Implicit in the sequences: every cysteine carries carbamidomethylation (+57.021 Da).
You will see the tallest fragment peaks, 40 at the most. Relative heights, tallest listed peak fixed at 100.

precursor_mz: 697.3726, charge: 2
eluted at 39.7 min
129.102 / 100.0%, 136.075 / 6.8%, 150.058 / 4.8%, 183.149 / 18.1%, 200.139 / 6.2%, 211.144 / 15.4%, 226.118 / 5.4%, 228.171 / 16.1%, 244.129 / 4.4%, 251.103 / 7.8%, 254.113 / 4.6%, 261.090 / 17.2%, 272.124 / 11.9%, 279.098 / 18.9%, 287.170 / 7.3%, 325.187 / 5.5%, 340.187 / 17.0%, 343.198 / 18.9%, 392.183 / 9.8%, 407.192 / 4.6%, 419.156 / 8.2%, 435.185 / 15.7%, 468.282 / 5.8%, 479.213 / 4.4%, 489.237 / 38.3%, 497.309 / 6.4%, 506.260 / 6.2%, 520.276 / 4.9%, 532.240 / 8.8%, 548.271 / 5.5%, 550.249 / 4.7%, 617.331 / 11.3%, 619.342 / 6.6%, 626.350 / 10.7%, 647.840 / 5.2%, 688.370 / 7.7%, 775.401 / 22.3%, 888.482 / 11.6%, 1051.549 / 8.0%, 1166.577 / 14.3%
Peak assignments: 150.058 is y1 +M; 279.098 is y2 +E; 392.183 is y3 +L; 489.237 is y4 +P; 617.331 is y5 +K; 688.370 is y6 +A; 775.401 is y7 +S; 888.482 is y8 +I; 1051.549 is y9 +Y; 1166.577 is y10 +D; 647.840 is y11++ +K; 228.171 is b2 +VK; 343.198 is b3 +D; 506.260 is b4 +Y; 619.342 is b5 +I; 261.090 is y2-H2O; 211.144 is b2-NH3; 325.187 is b3-H2O; 200.139 is AK internal; 244.129 is KD internal; 287.170 is SAK internal; 340.187 is PLE internal; 407.192 is KDY internal; 468.282 is KPLE internal; 479.213 is DYIS internal; 520.276 is KDYI internal; 136.075 is imm Y
Ranking:
#1 VKDYISAKPLEM	0.99
Modified residues: none
Formula: C63H104N14O19S
Precursor error: -1.2 ppm
Cleavages seen: 11 of 11
Protein: StAR-related lipid transfer protein 7, mitochondrial (STARD7, Q9NQZ5)
Position in protein: 332-343
Taxon: Homo sapiens

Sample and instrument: This one is from Homo sapiens. MS/MS fragmentation: HCD.